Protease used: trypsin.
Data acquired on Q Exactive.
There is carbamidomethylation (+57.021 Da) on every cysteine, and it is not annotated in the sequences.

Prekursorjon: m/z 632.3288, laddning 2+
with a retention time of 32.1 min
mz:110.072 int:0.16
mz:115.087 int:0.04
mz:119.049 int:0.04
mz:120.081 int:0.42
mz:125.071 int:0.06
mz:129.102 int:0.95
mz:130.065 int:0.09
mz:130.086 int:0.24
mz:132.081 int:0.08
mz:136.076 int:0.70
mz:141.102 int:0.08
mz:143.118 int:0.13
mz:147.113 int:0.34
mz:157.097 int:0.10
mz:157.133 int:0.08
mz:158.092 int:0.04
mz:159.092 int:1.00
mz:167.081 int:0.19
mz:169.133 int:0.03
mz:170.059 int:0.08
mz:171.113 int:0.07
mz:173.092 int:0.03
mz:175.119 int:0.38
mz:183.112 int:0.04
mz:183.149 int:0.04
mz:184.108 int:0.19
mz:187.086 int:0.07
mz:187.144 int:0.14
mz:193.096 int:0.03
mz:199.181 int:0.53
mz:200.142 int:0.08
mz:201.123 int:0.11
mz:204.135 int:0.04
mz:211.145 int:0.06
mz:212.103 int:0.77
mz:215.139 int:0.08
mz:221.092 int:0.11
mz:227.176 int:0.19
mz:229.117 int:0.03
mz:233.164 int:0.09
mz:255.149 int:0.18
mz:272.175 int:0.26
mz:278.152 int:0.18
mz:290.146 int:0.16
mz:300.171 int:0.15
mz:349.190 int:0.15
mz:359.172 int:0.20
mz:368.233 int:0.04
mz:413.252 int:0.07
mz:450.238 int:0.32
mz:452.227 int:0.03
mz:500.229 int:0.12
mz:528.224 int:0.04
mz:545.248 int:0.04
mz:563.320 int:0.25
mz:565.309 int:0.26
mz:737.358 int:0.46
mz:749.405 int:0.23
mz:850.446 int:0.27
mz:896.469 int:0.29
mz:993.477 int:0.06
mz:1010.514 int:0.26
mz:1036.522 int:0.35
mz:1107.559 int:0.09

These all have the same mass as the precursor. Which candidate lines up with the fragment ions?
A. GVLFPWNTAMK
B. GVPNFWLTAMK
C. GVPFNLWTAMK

(B)

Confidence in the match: 99%
Annotation: 147.113 y1 | 278.152 y2 | 349.190 y3 | 450.238 y4 | 563.320 y5 | 749.405 y6 | 896.469 y7 | 1010.514 y8 | 1107.559 y9 | 157.097 b2 | 130.086 y1-NH3 | 993.477 y8-NH3 | 129.102 a2 | 359.172 int(PNF) | 545.248 int(PNFW) | 120.081 imm(F) | 159.092 imm(W)